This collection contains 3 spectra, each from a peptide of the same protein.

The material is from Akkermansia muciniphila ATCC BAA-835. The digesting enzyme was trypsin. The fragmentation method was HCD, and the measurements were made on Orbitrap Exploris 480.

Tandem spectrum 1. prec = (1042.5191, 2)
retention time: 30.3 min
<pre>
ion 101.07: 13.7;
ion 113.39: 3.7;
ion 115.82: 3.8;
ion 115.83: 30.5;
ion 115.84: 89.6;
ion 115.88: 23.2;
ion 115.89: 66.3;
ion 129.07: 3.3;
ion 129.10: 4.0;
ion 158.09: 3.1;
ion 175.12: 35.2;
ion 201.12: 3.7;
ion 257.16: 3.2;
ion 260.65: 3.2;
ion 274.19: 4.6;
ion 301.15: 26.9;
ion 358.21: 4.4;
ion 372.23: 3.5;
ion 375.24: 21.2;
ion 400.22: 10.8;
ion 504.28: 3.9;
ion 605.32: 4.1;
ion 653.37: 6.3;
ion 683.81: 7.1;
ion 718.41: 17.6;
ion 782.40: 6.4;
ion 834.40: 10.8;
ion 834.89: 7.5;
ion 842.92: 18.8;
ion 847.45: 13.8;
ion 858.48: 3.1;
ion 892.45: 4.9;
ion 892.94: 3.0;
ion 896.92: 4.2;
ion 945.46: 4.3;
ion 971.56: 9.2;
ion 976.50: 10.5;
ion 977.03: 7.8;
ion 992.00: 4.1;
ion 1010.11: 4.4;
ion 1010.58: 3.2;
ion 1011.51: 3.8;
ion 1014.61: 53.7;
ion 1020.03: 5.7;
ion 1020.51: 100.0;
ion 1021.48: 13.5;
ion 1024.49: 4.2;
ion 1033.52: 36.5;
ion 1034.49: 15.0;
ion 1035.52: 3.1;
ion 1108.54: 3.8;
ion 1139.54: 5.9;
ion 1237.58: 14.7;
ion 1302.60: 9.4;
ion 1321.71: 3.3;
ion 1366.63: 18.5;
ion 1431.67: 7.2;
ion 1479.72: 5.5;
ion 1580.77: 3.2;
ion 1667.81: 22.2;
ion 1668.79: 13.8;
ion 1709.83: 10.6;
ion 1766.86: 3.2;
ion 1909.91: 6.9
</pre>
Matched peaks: imm. Q = 101.07, y1-NH3 = 158.09, y1 = 175.12, TV internal = 201.12, y2-NH3 = 257.16, y2 = 274.19, b3 = 301.15, y3-NH3 = 358.21, a4 = 372.23, y3 = 375.24, b4 = 400.22, y4 = 504.28, y5 = 605.32, b6 = 653.37, b11²⁺ = 683.81, y6 = 718.41, y13-NH3²⁺ = 834.40, y13²⁺ = 842.92, y7 = 847.45, y14²⁺ = 892.45, b15-H2O²⁺ = 896.92, y8 = 976.50, y16²⁺ = 992.00, prec-H2O²⁺ = 1033.52, b9 = 1108.54, y9 = 1139.54, b10 = 1237.58, y10 = 1302.60, b11 = 1366.63, y11 = 1431.67, b12 = 1479.72, b13 = 1580.77, y13-NH3 = 1667.81, b14 = 1709.83, y14-NH3 = 1766.86, b16 = 1909.91
Possible peptides:
#1 TAQVPREYYEELTETVR - 99%

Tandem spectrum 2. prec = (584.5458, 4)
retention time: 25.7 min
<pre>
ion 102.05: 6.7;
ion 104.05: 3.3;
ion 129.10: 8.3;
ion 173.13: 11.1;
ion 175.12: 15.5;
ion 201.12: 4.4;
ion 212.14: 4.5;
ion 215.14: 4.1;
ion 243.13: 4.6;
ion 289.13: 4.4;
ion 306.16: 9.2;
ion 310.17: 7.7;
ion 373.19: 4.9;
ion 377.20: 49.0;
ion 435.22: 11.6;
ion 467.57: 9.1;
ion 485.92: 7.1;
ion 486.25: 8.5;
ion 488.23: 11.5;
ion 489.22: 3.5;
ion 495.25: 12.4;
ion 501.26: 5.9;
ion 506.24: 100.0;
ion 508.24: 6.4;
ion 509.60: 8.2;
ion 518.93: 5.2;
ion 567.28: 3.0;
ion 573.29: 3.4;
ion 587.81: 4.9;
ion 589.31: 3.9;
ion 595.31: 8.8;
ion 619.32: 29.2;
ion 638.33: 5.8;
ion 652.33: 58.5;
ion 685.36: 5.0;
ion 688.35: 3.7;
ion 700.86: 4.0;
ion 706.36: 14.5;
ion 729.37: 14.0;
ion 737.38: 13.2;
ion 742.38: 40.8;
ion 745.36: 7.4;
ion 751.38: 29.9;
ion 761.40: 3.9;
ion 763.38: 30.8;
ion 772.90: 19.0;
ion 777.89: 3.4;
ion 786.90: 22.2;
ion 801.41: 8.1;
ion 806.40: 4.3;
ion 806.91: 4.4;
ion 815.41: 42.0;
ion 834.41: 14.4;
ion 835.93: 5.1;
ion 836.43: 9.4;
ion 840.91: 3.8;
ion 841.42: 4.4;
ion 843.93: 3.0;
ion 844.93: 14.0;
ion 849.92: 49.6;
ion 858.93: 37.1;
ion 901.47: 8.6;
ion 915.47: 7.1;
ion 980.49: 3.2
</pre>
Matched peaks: imm. E = 102.05, imm. M = 104.05, SL-CO internal = 173.13, y1 = 175.12, SL internal = 201.12, LE-CO internal = 215.14, LE internal = 243.13, y2-NH3 = 289.13, y2 = 306.16, y5²⁺ = 310.17, y7-H2O²⁺ = 373.19, y3 = 377.20, b10³⁺ = 435.22, b11³⁺ = 467.57, y4-H2O = 488.23, b12³⁺ = 501.26, y4 = 506.24, b9²⁺ = 587.81, y5 = 619.32, b10²⁺ = 652.33, b6 = 685.36, y6-H2O = 688.35, b11²⁺ = 700.86, y6 = 706.36, b12-H2O²⁺ = 742.38, y7-H2O = 745.36, b12²⁺ = 751.38, y7 = 763.38, b13-H2O²⁺ = 777.89, b13²⁺ = 786.90, b14-H2O²⁺ = 806.40, b14²⁺ = 815.41, y8 = 834.41, b15-H2O²⁺ = 849.92, b15²⁺ = 858.93, b16²⁺ = 915.47
Possible peptides:
#1 VKERGDRWFEPTAGSLEAMR - 99%

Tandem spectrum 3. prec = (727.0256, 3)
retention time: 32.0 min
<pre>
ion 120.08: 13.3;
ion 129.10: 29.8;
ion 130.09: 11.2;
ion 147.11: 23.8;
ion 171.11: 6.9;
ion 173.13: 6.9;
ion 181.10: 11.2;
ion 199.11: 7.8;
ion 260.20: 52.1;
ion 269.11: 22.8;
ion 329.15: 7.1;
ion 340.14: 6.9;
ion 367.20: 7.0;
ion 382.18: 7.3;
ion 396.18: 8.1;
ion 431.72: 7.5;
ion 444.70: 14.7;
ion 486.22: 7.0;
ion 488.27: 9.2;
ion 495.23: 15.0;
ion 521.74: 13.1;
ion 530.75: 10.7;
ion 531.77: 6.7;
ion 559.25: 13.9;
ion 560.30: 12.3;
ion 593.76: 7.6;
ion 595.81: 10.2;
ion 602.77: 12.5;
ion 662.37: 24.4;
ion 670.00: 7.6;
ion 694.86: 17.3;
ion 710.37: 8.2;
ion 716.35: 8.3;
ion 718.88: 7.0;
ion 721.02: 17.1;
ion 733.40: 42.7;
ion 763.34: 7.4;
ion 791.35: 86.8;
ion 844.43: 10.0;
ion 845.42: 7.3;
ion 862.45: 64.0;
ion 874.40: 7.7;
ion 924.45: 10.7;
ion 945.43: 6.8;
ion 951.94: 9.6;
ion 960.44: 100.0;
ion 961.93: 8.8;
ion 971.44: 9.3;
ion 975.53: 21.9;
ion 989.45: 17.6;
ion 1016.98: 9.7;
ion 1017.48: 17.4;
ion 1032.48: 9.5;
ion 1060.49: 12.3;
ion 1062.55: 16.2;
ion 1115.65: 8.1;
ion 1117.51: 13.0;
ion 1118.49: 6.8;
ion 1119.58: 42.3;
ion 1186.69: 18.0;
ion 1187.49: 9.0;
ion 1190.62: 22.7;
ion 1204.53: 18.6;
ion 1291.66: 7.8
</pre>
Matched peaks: imm. F = 120.08, y1-H2O = 129.10, y1-NH3 = 130.09, y1 = 147.11, PT-CO internal = 171.11, PT-H2O internal = 181.10, PT internal = 199.11, y2 = 260.20, b3 = 329.15, y6²⁺ = 367.20, b6²⁺ = 396.18, y7²⁺ = 431.72, b7²⁺ = 444.70, b8-H2O²⁺ = 486.22, y8²⁺ = 488.27, b8²⁺ = 495.23, b9-H2O²⁺ = 521.74, b9²⁺ = 530.75, y9²⁺ = 531.77, b10²⁺ = 559.25, y10²⁺ = 560.30, b11-H2O²⁺ = 593.76, y11²⁺ = 595.81, b11²⁺ = 602.77, y5 = 662.37, y13²⁺ = 694.86, prec-H2O³⁺ = 721.02, y6 = 733.40, b6 = 791.35, y7-H2O = 844.43, y7-NH3 = 845.42, y7 = 862.45, b17²⁺ = 960.44, b8-H2O = 971.44, y8 = 975.53, b8 = 989.45, b18²⁺ = 1016.98, b18²⁺ isotope = 1017.48, b9 = 1060.49, y9 = 1062.55, b10 = 1117.51, y10 = 1119.58, b11-NH3 = 1187.49, y11 = 1190.62, b11 = 1204.53, y12 = 1291.66
Possible peptides:
#1 GDRWFEPTAGSLEAMRDLK - 99%

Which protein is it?
Uncharacterized protein (Amuc_1473, B2UL22).

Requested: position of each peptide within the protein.
VKERGDRWFEPTAGSLEAMR (280-299), GDRWFEPTAGSLEAMRDLK (284-302), TAQVPREYYEELTETVR (350-366).

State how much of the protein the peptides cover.
Covered: 40 of 408 residues = 10%.